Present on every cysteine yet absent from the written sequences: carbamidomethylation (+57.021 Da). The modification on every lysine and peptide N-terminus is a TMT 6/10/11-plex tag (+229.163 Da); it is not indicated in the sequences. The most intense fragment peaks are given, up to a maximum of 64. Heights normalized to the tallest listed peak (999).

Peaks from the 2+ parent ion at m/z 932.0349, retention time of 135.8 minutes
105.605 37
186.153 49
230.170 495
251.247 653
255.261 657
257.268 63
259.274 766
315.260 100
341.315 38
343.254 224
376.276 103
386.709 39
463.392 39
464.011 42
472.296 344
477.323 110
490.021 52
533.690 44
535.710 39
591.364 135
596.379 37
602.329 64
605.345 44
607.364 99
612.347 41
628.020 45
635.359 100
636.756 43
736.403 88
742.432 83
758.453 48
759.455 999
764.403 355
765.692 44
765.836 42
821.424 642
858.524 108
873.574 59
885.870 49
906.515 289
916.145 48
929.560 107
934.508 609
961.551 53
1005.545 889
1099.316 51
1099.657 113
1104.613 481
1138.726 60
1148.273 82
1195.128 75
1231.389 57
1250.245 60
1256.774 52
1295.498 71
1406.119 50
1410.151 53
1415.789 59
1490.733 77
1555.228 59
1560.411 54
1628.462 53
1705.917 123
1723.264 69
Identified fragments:
376.276  y1
477.323  y2
591.364  y3
759.455  y5
858.524  y6
929.560  y7
1099.657  y9
343.254  b1
472.296  b2
635.359  b3
764.403  b4
821.424  b5
934.508  b6
1005.545  b7
1104.613  b8
742.432  y5-17
315.260  a1
607.364  a3
736.403  a4
906.515  a6
230.170  tag ion
Top hit: LEYEGIAVPANTK (prob. 99%)
Elemental formula: C79[13C]8H141N17[15N]2O25
Error: -0.1 ppm
Protein match: Cilia- and flagella-associated protein 161 (MGAL_10B009340, A0A8B6F3H7)
Protein's organism: Mytilus galloprovincialis
Order not fixed by the main ion series: P9-A10

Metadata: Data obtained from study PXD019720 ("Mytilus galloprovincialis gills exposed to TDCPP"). Source species: Mytilus galloprovincialis. Experimental condition: run type: fraction series; material: gills; mixed conditions: control, solvent control (acetone) and TDCPP 10 µg/L at 7 and 28 days; extract: high pH reversed-phase peptide fraction; fraction: fraction 4. For digestion, trypsin was used. The peptides were measured on LTQ Orbitrap Elite.